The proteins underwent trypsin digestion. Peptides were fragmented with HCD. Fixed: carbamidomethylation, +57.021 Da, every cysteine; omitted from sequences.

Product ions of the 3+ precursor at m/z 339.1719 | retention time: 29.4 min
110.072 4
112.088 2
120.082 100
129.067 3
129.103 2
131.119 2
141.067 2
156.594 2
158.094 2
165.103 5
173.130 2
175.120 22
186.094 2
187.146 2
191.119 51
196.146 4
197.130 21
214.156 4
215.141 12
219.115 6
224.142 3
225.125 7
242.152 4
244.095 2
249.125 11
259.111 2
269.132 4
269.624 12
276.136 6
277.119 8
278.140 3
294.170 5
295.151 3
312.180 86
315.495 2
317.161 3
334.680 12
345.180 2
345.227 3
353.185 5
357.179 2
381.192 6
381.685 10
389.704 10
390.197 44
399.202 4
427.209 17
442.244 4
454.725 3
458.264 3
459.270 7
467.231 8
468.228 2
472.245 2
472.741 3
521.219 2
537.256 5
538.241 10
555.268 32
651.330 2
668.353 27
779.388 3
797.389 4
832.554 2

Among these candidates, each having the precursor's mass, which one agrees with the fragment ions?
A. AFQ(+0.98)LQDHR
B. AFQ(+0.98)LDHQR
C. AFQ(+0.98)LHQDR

Choice A, AFQ(+0.98)LQDHR.

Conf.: confident
Peak labels: {"imm. H": 110.072, "imm. R-NH3": 112.088, "imm. F": 120.082, "y2++": 156.594, "y1-NH3": 158.094, "y1": 175.120, "a2": 191.119, "int. LQ-CO": 214.156, "b2": 219.115, "int. LQ": 242.152, "int. QD": 244.095, "int. FQ(+0.98)-CO": 249.125, "y4-H2O++": 269.132, "y4-NH3++": 269.624, "int. FQ(+0.98)": 277.119, "y4++": 278.140, "y2-H2O": 294.170, "y2-NH3": 295.151, "y2": 312.180, "y7+++": 315.495, "y5++": 334.680, "int. LQD": 357.179, "y6-H2O++": 390.197, "y6++": 399.202, "y3": 427.209, "y7++": 472.741, "y4-H2O": 537.256, "y4-NH3": 538.241, "y4": 555.268, "y5-NH3": 651.330, "y5": 668.353, "y6-H2O": 779.388, "y6": 797.389}